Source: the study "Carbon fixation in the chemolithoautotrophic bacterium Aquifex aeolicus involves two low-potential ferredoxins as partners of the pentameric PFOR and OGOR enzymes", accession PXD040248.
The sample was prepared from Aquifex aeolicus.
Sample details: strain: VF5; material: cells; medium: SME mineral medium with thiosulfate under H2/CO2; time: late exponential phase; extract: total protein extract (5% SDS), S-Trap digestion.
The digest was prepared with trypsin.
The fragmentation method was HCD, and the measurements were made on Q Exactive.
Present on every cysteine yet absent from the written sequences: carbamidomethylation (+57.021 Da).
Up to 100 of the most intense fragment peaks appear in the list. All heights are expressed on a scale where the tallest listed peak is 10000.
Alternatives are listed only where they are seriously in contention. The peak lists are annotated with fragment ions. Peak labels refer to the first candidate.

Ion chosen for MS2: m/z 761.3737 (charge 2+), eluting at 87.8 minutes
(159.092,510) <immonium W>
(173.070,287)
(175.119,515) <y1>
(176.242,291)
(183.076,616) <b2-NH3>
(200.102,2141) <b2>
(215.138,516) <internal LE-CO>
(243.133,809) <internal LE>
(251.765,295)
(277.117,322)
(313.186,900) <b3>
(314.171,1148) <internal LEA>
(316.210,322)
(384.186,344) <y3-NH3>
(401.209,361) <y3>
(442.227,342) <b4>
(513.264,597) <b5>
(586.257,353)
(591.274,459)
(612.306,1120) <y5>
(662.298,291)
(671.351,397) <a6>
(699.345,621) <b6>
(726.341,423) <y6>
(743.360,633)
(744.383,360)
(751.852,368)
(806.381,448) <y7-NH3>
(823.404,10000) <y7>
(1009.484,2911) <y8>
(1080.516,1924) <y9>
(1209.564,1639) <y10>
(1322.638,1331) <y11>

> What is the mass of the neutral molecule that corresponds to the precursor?
Evaluating 2 × (m/z − 1.00728) gives 1520.733 Da.

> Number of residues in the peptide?
Its length is 13 residues.

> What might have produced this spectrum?
AQLEAWPNPNPER [0.99]